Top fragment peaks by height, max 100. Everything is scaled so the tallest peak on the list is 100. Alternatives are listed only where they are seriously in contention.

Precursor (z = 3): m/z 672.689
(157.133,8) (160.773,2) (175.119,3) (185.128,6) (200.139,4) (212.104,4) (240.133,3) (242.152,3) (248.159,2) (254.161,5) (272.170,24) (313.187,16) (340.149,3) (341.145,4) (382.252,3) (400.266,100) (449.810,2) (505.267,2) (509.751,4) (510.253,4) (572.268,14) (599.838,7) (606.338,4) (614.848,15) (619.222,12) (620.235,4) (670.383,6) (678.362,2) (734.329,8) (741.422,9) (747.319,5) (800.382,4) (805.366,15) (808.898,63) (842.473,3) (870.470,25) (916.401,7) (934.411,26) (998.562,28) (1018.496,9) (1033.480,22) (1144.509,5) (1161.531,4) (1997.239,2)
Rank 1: AVRETLAEKPNEYDPRK (prob. 90%)
Matched intensity: 54%
Bonds covered: 6 of 16
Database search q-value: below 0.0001
Protein match: Fructose-bisphosphate aldolase (BATR1942_16520, A0ABN3ZGP5)
Position in protein: 243-259
Stretches of unproven order: A1-L6, P10-E12, Y13-D14, P15-K17
Peak labels: 212.104 (internal-PN), 254.161 (internal-PR), 341.145 (internal-PNE), 400.266 (y3+), 509.751 (y8++), 510.253 (y8++ iso1), 670.383 (b6+), 678.362 (y5+), 741.422 (b7+), 800.382 (b14-NH3++), 808.898 (b14++), 842.473 (a8+), 870.470 (b8+), 998.562 (b9+), 1018.496 (y8+)
Likely interfering peptide: ALQVEADNEQTK [z=2] - 185.128 (b2+), 248.159 (y2+), 313.187 (b3+), 734.329 (y6+), 805.366 (y7+), 934.411 (y8+), 1033.480 (y9+), 1161.531 (y10+)

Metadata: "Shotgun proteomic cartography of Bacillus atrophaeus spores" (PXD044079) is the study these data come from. Source species: Bacillus atrophaeus ATCC 9372. The sample: strain: ATCC 9372; material: spores; extract: SDS-PAGE single band, trypsin digest. Protein cleavage by trypsin. Instrument for these spectra: Q Exactive HF.